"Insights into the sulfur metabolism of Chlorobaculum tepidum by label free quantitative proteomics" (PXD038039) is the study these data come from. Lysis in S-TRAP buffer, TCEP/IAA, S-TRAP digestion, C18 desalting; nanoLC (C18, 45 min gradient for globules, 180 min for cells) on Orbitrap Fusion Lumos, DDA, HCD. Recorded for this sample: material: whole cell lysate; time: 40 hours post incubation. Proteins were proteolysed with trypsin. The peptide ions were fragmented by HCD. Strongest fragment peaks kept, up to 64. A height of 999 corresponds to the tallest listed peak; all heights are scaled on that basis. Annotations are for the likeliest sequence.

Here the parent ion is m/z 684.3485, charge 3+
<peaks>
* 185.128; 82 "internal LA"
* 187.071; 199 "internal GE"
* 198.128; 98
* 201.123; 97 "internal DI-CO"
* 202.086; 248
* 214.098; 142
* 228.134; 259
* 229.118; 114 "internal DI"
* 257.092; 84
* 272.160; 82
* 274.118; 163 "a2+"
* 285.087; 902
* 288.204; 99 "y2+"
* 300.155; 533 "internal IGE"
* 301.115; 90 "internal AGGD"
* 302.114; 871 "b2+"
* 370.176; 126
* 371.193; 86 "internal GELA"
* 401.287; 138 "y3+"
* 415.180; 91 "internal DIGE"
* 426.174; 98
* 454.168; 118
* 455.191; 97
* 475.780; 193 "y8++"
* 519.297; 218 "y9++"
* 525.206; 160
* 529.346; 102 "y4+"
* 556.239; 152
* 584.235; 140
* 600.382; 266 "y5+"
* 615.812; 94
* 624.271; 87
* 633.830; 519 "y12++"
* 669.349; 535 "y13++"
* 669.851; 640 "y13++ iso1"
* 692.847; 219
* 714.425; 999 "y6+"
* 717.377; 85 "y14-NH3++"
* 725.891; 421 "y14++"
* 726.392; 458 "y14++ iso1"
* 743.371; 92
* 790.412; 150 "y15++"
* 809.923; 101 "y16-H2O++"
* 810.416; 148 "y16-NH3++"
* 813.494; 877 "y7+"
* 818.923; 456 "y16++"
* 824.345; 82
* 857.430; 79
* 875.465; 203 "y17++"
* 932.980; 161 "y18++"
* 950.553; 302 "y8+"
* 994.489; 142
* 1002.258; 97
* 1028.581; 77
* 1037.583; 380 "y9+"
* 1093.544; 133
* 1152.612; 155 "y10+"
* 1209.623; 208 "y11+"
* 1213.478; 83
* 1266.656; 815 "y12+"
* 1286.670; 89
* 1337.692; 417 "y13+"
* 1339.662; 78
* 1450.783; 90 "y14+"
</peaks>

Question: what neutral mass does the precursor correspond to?
Multiplying (m/z − 1.00728) by 3 gives a neutral mass of 2050.024 Da.

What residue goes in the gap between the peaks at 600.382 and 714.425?
Measured gap 114.043 versus residue mass 114.043: a match to asparagine (N).

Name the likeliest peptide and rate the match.
1. WDIGELAGGDSHVNAQIIR, probability 0.99

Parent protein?
Anthranilate phosphoribosyltransferase (trpD, Q8KC17), residues 262 to 280.

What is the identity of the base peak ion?
m/z: 714.425 | Ion: y6+ | Description: the last 6 residues (NAQIIR), charge 1+

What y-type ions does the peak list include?
y2, y3, y4, y5, y6, y7, y8, y9, y10, y11, y12, y13, y14, y15, y16, y17 and y18.

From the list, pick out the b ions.
b2.